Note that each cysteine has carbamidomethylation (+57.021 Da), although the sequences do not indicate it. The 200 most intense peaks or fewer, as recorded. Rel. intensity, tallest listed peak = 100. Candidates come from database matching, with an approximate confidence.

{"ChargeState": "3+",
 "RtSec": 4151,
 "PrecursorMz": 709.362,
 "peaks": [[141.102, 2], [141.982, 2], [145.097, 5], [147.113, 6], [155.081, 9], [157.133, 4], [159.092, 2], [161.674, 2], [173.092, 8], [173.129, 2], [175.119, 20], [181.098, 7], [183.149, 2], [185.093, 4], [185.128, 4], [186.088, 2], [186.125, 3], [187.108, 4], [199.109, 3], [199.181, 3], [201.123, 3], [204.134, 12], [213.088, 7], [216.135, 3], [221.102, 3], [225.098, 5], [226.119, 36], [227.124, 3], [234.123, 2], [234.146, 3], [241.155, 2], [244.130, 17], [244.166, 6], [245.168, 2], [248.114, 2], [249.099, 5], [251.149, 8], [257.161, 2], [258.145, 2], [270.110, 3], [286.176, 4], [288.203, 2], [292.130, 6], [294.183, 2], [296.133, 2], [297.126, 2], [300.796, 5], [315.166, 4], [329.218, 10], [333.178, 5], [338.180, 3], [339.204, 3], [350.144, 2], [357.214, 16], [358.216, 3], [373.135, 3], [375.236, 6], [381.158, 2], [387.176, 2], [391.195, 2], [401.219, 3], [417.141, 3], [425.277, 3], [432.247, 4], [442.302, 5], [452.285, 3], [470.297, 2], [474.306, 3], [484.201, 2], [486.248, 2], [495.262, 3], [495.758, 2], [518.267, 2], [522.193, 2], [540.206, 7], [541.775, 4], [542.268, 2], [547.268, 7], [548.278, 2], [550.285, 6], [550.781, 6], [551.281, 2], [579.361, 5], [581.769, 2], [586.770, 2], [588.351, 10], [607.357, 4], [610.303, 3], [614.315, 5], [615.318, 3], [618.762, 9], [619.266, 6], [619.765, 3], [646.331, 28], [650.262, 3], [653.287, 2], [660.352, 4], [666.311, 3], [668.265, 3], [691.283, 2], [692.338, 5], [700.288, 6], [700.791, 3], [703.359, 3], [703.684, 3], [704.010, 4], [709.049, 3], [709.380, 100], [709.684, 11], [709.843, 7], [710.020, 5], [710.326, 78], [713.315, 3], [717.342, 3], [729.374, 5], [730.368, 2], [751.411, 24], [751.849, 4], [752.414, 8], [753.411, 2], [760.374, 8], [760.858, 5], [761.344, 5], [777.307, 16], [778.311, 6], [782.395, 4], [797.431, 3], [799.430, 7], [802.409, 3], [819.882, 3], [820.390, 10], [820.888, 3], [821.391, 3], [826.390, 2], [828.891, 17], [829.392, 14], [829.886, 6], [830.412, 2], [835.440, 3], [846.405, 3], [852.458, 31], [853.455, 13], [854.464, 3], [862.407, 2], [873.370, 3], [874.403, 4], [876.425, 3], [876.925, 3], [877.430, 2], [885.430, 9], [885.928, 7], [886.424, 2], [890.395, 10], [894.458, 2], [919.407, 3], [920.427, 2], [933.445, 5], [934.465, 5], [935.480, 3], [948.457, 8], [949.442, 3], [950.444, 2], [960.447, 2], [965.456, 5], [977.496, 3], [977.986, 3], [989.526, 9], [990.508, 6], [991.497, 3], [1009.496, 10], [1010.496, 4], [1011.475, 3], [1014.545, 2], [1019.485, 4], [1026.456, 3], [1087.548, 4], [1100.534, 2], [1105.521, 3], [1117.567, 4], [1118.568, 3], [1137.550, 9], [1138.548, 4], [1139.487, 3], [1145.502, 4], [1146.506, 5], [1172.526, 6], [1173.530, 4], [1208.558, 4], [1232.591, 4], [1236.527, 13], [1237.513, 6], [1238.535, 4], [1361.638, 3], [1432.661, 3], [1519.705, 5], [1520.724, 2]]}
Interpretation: ATALLHSAEDQHTYNVTVR (secure, 99%)
PTMs: none; Formula: C91H144N28O31; Theoretical neutral mass: 2125.0552 Da; Matched intensity: 43%; Bond coverage: 16 of 18; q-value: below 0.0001
Ions assigned:
| m/z | ion |
|---|---|
| 145.097 | a2 |
| 155.081 | b2-H2O |
| 157.133 | AL-CO internal |
| 173.092 | b2 |
| 173.129 | VT-CO internal |
| 175.119 | y1 |
| 185.128 | AL internal |
| 201.123 | VT internal |
| 216.135 | a3 |
| 225.098 | HS internal |
| 226.119 | b3-H2O |
| 227.124 | b3-H2O isotope |
| 244.130 | b3 |
| 251.149 | LH internal |
| 257.161 | y2-NH3 |
| 286.176 | TAL internal |
| 315.166 | NVT internal |
| 329.218 | a4 |
| 338.180 | LHS internal |
| 339.204 | b4-H2O |
| 357.214 | b4 |
| 358.216 | b4 isotope |
| 373.135 | EDQ internal |
| 375.236 | y3 |
| 442.302 | a5 |
| 452.285 | b5-H2O |
| 470.297 | b5 |
| 474.306 | y4 |
| 486.248 | y8-H2O 2+ |
| 495.262 | y8 2+ |
| 550.285 | y9-H2O 2+ |
| 550.781 | y9-NH3 2+ |
| 551.281 | y9-NH3 2+ isotope |
| 579.361 | a6 |
| 588.351 | y5 |
| 607.357 | b6 |
| 703.359 | precursor-H2O 3+ |
| 703.684 | precursor-NH3 3+ |
| 751.411 | y6 |
| 751.849 | y13-NH3 2+ |
| 752.414 | y6 isotope |
| 753.411 | y6 2nd isotope |
| 760.374 | y13 2+ |
| 760.858 | b14-H2O 2+ |
| 761.344 | b14-NH3 2+ |
| 819.882 | y14-H2O 2+ |
| 820.390 | y14-NH3 2+ |
| 820.888 | y14-NH3 2+ isotope |
| 821.391 | y14-NH3 2+ 2nd isotope |
| 828.891 | y14 2+ |
| 829.392 | y14 2+ isotope |
| 829.886 | y14 2+ 2nd isotope |
| 835.440 | y7-NH3 |
| 852.458 | y7 |
| 853.455 | y7 isotope |
| 854.464 | y7 2nd isotope |
| 876.425 | b16 2+ |
| 876.925 | b16 2+ isotope |
| 877.430 | b16 2+ 2nd isotope |
| 885.430 | y15 2+ |
| 885.928 | y15 2+ isotope |
| 886.424 | y15 2+ 2nd isotope |
| 894.458 | b9 |
| 933.445 | y16-NH3 2+ |
| 977.496 | y17 2+ |
| 989.526 | y8 |
| 991.497 | b10-H2O |
| 1009.496 | b10 |
| 1010.496 | b10 isotope |
| 1100.534 | y9-NH3 |
| 1117.567 | y9 |
| 1118.568 | y9 isotope |
| 1137.550 | b11 |
| 1138.548 | b11 isotope |
| 1232.591 | y10 |
| 1361.638 | y11 |
| 1432.661 | y12 |
| 1519.705 | y13 |
Looks chimeric with: M[Oxidation]EKDEQIPDGM[Oxidation]CIDVEGK, charge 3, m/z 709.31; its peaks: y1 147.113, y2 204.134, y3 333.178, y4 432.247, b6 777.307, b7 890.395, y11 1236.527

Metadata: Sampled organism(s): Rattus norvegicus. Sample conditions: strain: Sprague-Dawley; material: liver; treatment: disulfiram; dose: 100 mg/kg body weight; medium: standard diet; time: 12 weeks. enzyme=trypsin. Setup: Q Exactive, HCD.